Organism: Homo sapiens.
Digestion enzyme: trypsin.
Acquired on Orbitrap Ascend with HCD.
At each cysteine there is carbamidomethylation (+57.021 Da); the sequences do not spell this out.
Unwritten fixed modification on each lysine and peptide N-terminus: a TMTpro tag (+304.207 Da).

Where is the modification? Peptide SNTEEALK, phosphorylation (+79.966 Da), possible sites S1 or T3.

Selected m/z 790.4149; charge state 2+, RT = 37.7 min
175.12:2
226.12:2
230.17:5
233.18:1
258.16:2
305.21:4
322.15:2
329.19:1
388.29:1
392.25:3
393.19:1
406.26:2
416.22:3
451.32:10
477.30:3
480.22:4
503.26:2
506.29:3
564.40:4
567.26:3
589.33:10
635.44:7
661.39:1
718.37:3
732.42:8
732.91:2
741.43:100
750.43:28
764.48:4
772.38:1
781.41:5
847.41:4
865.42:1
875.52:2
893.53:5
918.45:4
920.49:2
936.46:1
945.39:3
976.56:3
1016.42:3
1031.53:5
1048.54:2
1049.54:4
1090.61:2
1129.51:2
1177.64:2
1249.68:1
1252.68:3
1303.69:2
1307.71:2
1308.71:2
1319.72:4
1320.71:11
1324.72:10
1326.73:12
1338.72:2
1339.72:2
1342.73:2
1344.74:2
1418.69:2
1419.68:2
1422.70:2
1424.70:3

The modified site is T3, giving SNT[+79.9663]EEALK. Modification at T3 explains b1 at 392.25 and b2 at 506.29; modification at S1 does not.

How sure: 99%
Assignments: 305.21 = cleaved tag, 392.25 = b1, 451.32 = y1, 506.29 = b2, 564.40 = y2, 589.33 = b3-98, 635.44 = y3, 718.37 = b4-98, 741.43 = precursor-98^2, 764.48 = y4, 781.41 = precursor-18^2, 847.41 = b5-98, 875.52 = y5-18, 893.53 = y5, 918.45 = b6-98, 945.39 = b5, 976.56 = y6-98, 1016.42 = b6, 1031.53 = b7-98, 1090.61 = y7-98, 1129.51 = b7